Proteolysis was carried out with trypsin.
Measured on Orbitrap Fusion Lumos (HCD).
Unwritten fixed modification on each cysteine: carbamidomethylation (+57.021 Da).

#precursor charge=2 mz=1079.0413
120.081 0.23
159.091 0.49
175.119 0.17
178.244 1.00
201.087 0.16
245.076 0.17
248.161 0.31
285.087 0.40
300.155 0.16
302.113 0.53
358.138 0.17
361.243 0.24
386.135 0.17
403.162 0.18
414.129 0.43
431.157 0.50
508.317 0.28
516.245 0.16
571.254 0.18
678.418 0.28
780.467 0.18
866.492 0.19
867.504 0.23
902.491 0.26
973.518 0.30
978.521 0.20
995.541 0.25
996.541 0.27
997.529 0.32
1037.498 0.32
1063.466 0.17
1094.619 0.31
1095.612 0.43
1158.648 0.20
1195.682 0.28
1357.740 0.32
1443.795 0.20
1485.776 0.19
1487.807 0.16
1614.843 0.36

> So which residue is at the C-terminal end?
K = lysine.

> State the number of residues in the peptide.
Residue count: 19.

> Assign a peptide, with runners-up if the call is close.
WDEIGAEYVVESTGLFLTK (prob. 99%)

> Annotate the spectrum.
mz,ion
302.113,b2
431.157,b3
159.091,imm(W)
1094.619,y10
248.161,y2
678.418,y6
508.317,y4
996.541,y9 13C
995.541,y9
361.243,y3
120.081,imm(F)
978.521,y9-NH3
1485.776,y13
866.492,y8
403.162,a3
1063.466,b9
300.155,EIG internal

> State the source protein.
Glyceraldehyde-3-phosphate dehydrogenase (gap, A0A0S3UIF6), residues 89 to 107 (shared; other genes: 1).

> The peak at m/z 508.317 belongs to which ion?
m/z 508.317 corresponds to y4, i.e. the last 4 residues (FLTK), charge 1+.